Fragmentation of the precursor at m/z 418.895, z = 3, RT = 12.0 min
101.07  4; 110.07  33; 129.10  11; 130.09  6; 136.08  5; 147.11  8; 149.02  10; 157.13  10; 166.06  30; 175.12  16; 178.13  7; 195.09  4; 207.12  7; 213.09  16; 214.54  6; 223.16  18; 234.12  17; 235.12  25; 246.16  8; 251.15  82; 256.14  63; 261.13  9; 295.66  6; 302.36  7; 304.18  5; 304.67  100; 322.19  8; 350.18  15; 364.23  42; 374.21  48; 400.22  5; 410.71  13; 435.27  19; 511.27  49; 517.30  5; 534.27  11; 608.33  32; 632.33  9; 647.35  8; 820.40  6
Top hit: LHLAPDPHQAR [99%]
Mods: none
Formula: C55H87N19O15
Theoretical neutral mass: 1253.6629 Da
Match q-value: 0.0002
Protein match: Alanine dehydrogenase (ald, A0A131MLB3)
Protein positions: 95-105
Observed mass: 1253.663 Da
Peptide ends: one end was not made by the enzyme
Residues the ladder does not order: L1-H2, P5-D6
Assignments:
101.07  4 [immonium Q]; 110.07  33 [immonium H]; 129.10  11 [n/a]; 130.09  6 [n/a]; 136.08  5 [n/a]; 147.11  8 [n/a]; 149.02  10 [n/a]; 157.13  10 [n/a]; 166.06  30 [n/a]; 175.12  16 [y1]; 178.13  7 [n/a]; 195.09  4 [n/a]; 207.12  7 [int. PH-CO]; 213.09  16 [int. PD]; 214.54  6 [n/a]; 223.16  18 [a2]; 234.12  17 [n/a]; 235.12  25 [int. PH]; 246.16  8 [y2]; 251.15  82 [b2]; 256.14  63 [y4 2+]; 261.13  9 [n/a]; 295.66  6 [n/a]; 302.36  7 [n/a]; 304.18  5 [n/a]; 304.67  100 [y5 2+]; 322.19  8 [int. HLA]; 350.18  15 [n/a]; 364.23  42 [b3]; 374.21  48 [y3]; 400.22  5 [n/a]; 410.71  13 [y7 2+]; 435.27  19 [b4]; 511.27  49 [y4]; 517.30  5 [n/a]; 534.27  11 [n/a]; 608.33  32 [y5]; 632.33  9 [n/a]; 647.35  8 [b6]; 820.40  6 [y7]

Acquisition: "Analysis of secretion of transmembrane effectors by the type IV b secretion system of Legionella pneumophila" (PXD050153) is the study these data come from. Taxonomy: Legionella pneumophila. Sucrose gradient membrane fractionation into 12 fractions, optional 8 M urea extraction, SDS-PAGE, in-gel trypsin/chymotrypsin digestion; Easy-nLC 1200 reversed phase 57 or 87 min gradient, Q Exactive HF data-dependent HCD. Cleavage enzyme: trypsin. These are HCD spectra.